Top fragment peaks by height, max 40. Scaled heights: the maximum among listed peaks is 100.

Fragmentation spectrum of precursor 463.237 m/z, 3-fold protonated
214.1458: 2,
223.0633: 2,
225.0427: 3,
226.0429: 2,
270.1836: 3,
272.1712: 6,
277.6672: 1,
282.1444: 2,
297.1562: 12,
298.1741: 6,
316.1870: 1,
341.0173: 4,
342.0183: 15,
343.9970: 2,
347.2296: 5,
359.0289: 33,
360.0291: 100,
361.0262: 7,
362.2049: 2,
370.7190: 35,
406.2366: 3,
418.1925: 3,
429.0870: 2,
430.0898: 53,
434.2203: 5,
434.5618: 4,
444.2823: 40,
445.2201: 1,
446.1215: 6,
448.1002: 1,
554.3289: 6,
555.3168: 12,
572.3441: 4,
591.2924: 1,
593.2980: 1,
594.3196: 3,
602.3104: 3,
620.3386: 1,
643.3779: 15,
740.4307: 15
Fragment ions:
347.2296  y2 +K(lac)K
620.3386  y4 +WS
602.3104  y9++
593.2980  y9-H2O++
Top hit: SPQRPSDWSK(lac)K, 30% or SPQRPSDWSKK(lac), 10%
Same sequence; the site is what is uncertain.
Measured neutral mass: 1386.689 Da

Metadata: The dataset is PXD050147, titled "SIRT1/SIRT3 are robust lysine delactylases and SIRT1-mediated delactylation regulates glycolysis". Sample: Homo sapiens. The sample: strain: HepG2; material: cells; health: hepatoblastoma; genotype: SIRT1 knockout; extract: lysine lactylation peptide enrichment (pan anti-Kla). The protease used was trypsin. The spectra come from Q Exactive HF, and fragmentation was by HCD.